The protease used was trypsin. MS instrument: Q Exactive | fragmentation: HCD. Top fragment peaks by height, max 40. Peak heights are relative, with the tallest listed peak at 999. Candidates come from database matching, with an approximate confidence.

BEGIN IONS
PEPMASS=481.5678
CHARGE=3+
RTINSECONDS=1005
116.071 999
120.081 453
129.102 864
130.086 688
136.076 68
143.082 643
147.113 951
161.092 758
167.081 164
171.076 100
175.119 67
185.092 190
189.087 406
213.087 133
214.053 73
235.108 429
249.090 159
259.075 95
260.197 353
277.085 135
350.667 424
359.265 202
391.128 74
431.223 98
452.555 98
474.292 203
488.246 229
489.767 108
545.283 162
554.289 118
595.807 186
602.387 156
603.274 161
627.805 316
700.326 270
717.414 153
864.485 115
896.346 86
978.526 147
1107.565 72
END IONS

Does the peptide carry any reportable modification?
Yes, this peptide has oxidation on M3.

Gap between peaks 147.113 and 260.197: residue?
Gap of 113.084 observed, consistent with residue mass 113.084 for leucine or isoleucine (L/I).

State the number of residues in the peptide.
It has 12 residues.

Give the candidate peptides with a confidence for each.
STM[+15.9949]ENFDKDVLK
Confidence: 99%
Other candidates: n/a

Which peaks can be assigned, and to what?
120.081 is imm(F) | 129.102 is y1-H2O | 130.086 is y1-NH3 | 147.113 is y1 | 161.092 is a2 | 171.076 is b2-H2O | 189.087 is b2 | 249.090 is TM[+15.9949] internal | 259.075 is M[+15.9949]E-H2O internal | 260.197 is y2 | 277.085 is M[+15.9949]E internal | 359.265 is y3 | 391.128 is M[+15.9949]EN internal | 452.555 is y11^3 | 474.292 is y4 | 489.767 is y8^2 | 545.283 is y9-H2O^2 | 554.289 is y9^2 | 595.807 is y10-CH4SO^2 | 602.387 is y5 | 627.805 is y10^2 | 717.414 is y6 | 864.485 is y7 | 978.526 is y8 | 1107.565 is y9